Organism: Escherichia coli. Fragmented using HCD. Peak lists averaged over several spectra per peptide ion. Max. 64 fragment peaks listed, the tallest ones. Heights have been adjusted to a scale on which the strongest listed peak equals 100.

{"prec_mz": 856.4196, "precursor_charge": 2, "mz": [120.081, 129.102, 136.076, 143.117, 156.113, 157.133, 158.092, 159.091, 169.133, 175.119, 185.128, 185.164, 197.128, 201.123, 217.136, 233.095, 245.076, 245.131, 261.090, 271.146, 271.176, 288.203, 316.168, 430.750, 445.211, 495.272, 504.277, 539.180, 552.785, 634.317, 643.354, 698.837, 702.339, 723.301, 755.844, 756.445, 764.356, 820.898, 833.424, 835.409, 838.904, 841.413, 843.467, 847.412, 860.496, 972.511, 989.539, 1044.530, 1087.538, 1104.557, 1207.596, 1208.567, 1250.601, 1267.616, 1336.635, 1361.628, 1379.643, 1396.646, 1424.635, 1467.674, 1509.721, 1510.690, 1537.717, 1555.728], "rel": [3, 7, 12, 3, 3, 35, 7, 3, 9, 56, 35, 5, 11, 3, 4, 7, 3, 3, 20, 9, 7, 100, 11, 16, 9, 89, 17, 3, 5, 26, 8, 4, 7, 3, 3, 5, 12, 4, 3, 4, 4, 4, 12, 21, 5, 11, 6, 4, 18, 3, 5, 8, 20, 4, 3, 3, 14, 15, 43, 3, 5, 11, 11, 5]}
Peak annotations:
| m/z | ion |
|---|---|
| 175.12 | y1 |
| 288.20 | y2 |
| 504.28 | y4 |
| 860.50 | y7 |
| 430.75 | y7²⁺ |
| 989.54 | y8 |
| 495.27 | y8²⁺ |
| 1104.56 | y9 |
| 552.79 | y9²⁺ |
| 1267.62 | y10 |
| 634.32 | y10²⁺ |
| 698.84 | y11²⁺ |
| 764.36 | y12²⁺ |
| 820.90 | y13²⁺ |
| 185.13 | b2 |
| 316.17 | b3 |
| 445.21 | b4 |
| 723.30 | b6 |
| 1208.57 | b10 |
| 1424.64 | b12 |
| 1537.72 | b13 |
| 158.09 | y1-NH3 |
| 271.18 | y2-NH3 |
| 643.35 | y5-NH3 |
| 843.47 | y7-NH3 |
| 972.51 | y8-NH3 |
| 1087.54 | y9-NH3 |
| 1250.60 | y10-NH3 |
| 1379.64 | y11-NH3 |
| 1510.69 | y12-NH3 |
| 755.84 | y12-NH3²⁺ |
| 157.13 | a2 |
| 1396.65 | a12 |
| 1509.72 | a13 |
| 847.41 | precursor-H2O²⁺ |
| 201.12 | internal-SL |
| 217.14 | internal-LM-CO |
| 233.10 | internal-ME-CO |
| 245.08 | internal-DE |
| 245.13 | internal-LM |
| 261.09 | internal-ME |
| 539.18 | internal-MEYD |
| 136.08 | immonium Y |
Suggested sequence: ALMEYDESLRSELR
Confidence in the match: 0.99
Not ruled out: none found
PTMs: none | Theoretical neutral mass: 1710.8247 Da | Bonds covered: 10 of 13 | Source protein: Small ribosomal subunit protein uS9 (rpsI, P0A7X3) | Position in protein: 86-99 | Taxon: Escherichia coli | Stretches of unproven order: S8-R10, S11-E12